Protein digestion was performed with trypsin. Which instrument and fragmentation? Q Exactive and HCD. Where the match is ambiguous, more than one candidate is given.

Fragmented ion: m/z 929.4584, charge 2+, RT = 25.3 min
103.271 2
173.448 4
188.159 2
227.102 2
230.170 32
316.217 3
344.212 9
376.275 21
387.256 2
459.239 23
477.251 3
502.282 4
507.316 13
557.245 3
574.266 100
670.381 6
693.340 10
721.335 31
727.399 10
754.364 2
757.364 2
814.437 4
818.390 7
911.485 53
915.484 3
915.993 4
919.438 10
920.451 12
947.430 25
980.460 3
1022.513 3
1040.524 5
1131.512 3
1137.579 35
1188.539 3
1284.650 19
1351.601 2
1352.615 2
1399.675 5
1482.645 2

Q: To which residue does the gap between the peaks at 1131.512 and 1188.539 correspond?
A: Difference 57.027, in line with glycine (G) (residue mass 57.021).

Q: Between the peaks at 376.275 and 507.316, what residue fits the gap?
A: Gap of 131.041 observed, consistent with residue mass 131.040 for methionine (M).

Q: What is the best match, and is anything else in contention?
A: [TMT6plex]-NDDFPEPSGYMK[TMT6plex]
Chance of being right: 99%

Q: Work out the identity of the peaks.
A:
227.102 → internal PE
230.170 → intact tag
316.217 → a1
344.212 → b1
376.275 → y1
459.239 → b2
507.316 → y2
557.245 → b3-NH3
574.266 → b3
670.381 → y3
693.340 → a4
721.335 → b4
727.399 → y4
814.437 → y5
818.390 → b5
911.485 → y6
919.438 → a6
920.451 → precursor-H2O^2
947.430 → b6
1022.513 → y7-H2O
1040.524 → y7
1131.512 → b8
1137.579 → y8
1188.539 → b9
1284.650 → y9
1351.601 → b10
1352.615 → b10+i
1399.675 → y10
1482.645 → b11

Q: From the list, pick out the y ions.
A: y1, y2, y3, y4, y5, y6, y7, y8, y9 and y10.

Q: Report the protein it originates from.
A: AT4G23670 protein (At4g23670, Q9SUR0), residues 124 to 135 (other genes whose proteins hold it: 1).